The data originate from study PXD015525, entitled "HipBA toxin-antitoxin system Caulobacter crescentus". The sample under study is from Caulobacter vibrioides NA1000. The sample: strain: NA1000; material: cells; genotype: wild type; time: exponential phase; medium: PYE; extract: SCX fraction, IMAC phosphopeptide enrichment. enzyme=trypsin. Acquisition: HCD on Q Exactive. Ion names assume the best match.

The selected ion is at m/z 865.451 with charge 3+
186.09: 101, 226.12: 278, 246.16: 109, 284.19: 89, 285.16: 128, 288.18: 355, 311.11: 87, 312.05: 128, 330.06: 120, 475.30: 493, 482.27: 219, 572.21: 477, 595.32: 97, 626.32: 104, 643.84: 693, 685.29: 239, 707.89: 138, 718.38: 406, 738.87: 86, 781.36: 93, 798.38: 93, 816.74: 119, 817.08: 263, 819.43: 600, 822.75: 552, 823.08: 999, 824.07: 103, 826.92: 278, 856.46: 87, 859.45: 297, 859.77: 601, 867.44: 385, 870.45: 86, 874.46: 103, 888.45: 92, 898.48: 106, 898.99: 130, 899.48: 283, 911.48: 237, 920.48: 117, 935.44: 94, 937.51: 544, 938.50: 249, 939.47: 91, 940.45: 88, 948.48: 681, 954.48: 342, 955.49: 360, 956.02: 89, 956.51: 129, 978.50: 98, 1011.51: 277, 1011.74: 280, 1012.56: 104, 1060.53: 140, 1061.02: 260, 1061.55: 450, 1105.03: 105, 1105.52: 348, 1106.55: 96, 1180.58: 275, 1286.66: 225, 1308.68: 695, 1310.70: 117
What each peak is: 226.12 (internal PQ), 311.11 (b2-H2O), 475.30 (y4), 572.21 (b4), 626.32 (internal PQIETG), 643.84 (y12^2+), 685.29 (b5), 707.89 (y13^2+), 718.38 (y7), 781.36 (b6-NH3), 798.38 (b6), 819.43 (y8), 859.45 (parent-H2O^3+), 859.77 (parent-NH3^3+), 888.45 (b14^2+), 898.99 (y16^2+), 948.48 (y9), 954.48 (b7), 955.49 (b7 13C), 1060.53 (b18^2+), 1061.55 (y10), 1180.58 (b9), 1286.66 (y12), 1308.68 (b10)
Candidates, best first:
1) (fo)-NWNELIRPEKPQIETGADATRK [80%]